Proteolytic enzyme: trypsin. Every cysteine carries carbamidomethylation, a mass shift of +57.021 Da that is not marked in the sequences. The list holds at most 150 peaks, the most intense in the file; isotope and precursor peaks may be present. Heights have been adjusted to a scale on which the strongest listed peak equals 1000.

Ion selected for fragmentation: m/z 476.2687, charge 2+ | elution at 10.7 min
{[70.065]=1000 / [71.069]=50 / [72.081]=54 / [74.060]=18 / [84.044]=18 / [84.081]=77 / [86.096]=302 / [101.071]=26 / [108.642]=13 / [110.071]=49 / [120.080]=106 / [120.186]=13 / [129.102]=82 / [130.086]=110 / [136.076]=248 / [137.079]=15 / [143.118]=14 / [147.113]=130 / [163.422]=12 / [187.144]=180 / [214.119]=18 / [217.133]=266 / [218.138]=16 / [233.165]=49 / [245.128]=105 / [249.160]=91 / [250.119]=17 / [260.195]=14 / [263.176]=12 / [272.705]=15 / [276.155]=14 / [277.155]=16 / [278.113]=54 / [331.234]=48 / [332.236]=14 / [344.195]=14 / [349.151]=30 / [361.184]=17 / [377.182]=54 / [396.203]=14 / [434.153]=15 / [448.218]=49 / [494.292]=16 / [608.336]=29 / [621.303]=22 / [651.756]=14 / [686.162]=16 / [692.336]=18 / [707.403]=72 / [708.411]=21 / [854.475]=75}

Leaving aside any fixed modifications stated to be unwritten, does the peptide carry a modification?
Nope.

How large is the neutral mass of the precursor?
Evaluating 2 × (m/z − 1.00728) gives 950.523 Da.

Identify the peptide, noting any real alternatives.
PFVNYAIK - high, 99%

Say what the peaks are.
immonium P = 70.065 | immonium L/I = 86.096 | a2 = 217.133 | immonium Y = 136.076 | y1 = 147.113 | y1-NH3 = 130.086 | immonium F = 120.080 | b2 = 245.128 | y1-H2O = 129.102 | immonium K-NH3 = 84.081 | y7 = 854.475 | y6 = 707.403 | int. NY = 278.113 | int. VNY = 377.182 | immonium V = 72.081 | immonium P M+1 = 71.069 | int. VNYA = 448.218 | y3 = 331.234 | int. NYA = 349.151 | y5 = 608.336 | b5 = 621.303 | y6 M+1 = 708.411 | int. VN = 214.119 | b6 = 692.336 | int. FVN = 361.184 | int. NY-CO = 250.119 | y4 = 494.292 | a2 M+1 = 218.138 | immonium Y M+1 = 137.079 | b3 = 344.195 | y2 = 260.195 | y3 M+1 = 332.236

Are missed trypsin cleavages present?
The peptide contains none.

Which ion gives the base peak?
The m/z 70.065 peak is immonium P, meaning the immonium ion of proline.

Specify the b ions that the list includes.
b2, b3, b5 and b6.

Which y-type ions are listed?
y1, y2, y3, y4, y5, y6 and y7.